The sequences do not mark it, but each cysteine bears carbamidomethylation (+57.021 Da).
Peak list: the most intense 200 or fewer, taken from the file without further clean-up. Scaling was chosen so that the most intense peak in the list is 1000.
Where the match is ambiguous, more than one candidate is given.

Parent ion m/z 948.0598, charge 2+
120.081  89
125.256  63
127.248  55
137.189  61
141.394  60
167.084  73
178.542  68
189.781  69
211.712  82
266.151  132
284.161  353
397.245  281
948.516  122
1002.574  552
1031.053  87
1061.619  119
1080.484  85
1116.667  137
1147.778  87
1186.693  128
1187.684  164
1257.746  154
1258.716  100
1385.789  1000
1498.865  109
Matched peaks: y10 at 1002.574, y12 at 1186.693, y15 at 1385.789, y16 at 1498.865, b3 at 284.161, b4 at 397.245, b2-H2O at 167.084, b3-H2O at 266.151, immonium F at 120.081
Potential peptides:
#1 PSVLIGAAAIGGAFTPAILR - probable, 90%
Modifications: none; Bond coverage: 5 of 19; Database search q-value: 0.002; Protein: Malic enzyme (LOC113492630, A0A7E5VCH9); Residues: 435-454

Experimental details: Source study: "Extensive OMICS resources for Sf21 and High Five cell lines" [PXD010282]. Species in the dataset: Spodoptera frugiperda and Trichoplusia ni. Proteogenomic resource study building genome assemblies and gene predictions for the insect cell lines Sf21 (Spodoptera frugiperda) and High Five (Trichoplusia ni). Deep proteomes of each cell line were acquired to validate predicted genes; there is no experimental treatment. Experimental condition: strain: High Five; material: cells; extract: tryptic peptides, high pH reversed-phase prefractionated; method: MaxQuant Andromeda peak list, HCD FTMS. The peptides result from digestion with trypsin. The peak lists were processed by MaxQuant, which moves fragments of known charge to their 1+ m/z.